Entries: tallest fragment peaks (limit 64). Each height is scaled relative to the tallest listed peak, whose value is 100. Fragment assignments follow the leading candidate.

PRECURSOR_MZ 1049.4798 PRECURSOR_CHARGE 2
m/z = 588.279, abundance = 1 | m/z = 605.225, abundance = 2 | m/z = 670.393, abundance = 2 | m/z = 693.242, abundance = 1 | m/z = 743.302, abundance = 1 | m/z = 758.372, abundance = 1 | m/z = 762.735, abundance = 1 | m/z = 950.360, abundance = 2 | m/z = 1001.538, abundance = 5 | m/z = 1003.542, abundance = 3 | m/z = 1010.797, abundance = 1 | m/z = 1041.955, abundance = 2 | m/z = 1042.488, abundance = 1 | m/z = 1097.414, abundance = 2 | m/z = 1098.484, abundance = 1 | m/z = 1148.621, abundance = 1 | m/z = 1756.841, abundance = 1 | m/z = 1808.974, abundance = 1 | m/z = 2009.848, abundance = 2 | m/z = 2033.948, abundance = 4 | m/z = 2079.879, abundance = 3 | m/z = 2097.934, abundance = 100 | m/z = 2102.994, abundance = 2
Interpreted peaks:
mz,ion
670.39,y(7)
1001.54,y(10) +PSF
1148.62,y(11) +F
605.23,b(6)
1097.41,b(10)
Likeliest peptide: APDM(ox)SSSEEFPSFGAQVAPK (about even, 60%); or none of these (about even, 40%)

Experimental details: Sample from Mus musculus. Recorded for this sample: material: sperm from caudal epididymis; time: 8 weeks old; multiplexed genotypes: Tmem232 knockout and wild type. The proteins underwent trypsin digestion. Spectra were acquired on timsTOF Pro. The software merged each recognised isotope cluster into one peak at charge 1.